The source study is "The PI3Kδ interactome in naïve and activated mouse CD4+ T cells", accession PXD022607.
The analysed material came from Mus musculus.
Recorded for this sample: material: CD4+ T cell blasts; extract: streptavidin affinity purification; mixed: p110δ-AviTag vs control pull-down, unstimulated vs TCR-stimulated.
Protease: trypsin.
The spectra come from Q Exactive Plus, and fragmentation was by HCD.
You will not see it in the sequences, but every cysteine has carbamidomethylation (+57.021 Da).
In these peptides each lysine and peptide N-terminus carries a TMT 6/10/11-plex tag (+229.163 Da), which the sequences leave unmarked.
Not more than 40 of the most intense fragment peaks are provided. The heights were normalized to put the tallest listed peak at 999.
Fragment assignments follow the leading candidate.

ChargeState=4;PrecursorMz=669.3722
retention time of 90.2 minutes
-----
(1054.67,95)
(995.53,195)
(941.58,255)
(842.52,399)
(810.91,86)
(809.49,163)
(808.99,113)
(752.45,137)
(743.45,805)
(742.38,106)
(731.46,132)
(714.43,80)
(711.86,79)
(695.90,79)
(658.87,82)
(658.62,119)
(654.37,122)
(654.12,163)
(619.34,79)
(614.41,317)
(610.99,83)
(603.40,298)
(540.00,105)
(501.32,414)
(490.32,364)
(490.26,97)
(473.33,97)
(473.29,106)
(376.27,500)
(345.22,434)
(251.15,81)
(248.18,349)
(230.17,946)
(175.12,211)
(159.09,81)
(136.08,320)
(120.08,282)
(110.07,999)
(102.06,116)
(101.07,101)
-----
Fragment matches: {"376.27": "y1 +K", "490.32": "y2 +N", "603.40": "y3 +L", "731.46": "y4 +Q", "742.38": "y11^2", "810.91": "y12^2 +H", "501.32": "b3 +TGL", "614.41": "b4 +I", "743.45": "b5 +E", "842.52": "b6 +V", "941.58": "b7 +V", "1054.67": "b8 +L", "473.29": "y2-NH3", "714.43": "y4-NH3", "473.33": "a3", "251.15": "LH internal", "101.07": "imm Q", "102.06": "imm E", "110.07": "imm H", "230.17": "tag ion"}
Possible sequences:
- TGLIEVVLHSDTIANIQLNK with a calcium ion in place of two protons (+37.947 Da) (unlocalised), 90%